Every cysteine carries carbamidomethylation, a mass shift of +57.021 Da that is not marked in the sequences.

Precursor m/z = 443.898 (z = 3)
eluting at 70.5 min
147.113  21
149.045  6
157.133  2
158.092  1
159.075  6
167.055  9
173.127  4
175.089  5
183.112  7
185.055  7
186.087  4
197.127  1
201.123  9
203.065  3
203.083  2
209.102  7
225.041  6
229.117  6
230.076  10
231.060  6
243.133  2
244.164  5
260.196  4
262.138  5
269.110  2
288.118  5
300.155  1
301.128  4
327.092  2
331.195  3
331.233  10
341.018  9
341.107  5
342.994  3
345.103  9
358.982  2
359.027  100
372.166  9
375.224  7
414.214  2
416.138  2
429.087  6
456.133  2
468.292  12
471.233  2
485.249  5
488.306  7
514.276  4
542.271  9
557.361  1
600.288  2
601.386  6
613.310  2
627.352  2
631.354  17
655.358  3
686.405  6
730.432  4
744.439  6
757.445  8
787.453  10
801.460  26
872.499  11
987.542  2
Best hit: LDDNAGLYHALK
Chance of being right: 99%
PTMs: none | Theoretical neutral mass: 1328.6725 Da | Matched intensity: 33% | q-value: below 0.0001 | Observed mass: 1328.672 Da | Order not fixed by the main ion series: L1-D2, D3-N4
Annotated peaks: 147.113 y1; 201.123 a2; 229.117 b2; 260.196 y2; 331.233 y3; 345.103 internal-DDN; 372.166 internal-YHA; 414.214 internal-LYH; 416.138 internal-DDNA; 468.292 y4; 471.233 internal-GLYH; 485.249 internal-LYHA; 600.288 y11-NH3 2+; 631.354 y5; 744.439 y6; 801.460 y7; 872.499 y8
Further peaks fit a co-eluting peptide: TGELILDK [z=2] - 159.075 b2; 262.138 y2; 288.118 b3; 375.224 y3; 488.306 y4; 730.432 y6; 787.453 y7

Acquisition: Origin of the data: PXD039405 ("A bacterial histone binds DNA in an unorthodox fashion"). Experimental condition: organism: Bdellovibrio bacteriovorus; material: cells; extract: whole cell extract; method: Q Exactive, HCD, 120 min gradient. enzyme=trypsin. Ions fragmented via HCD.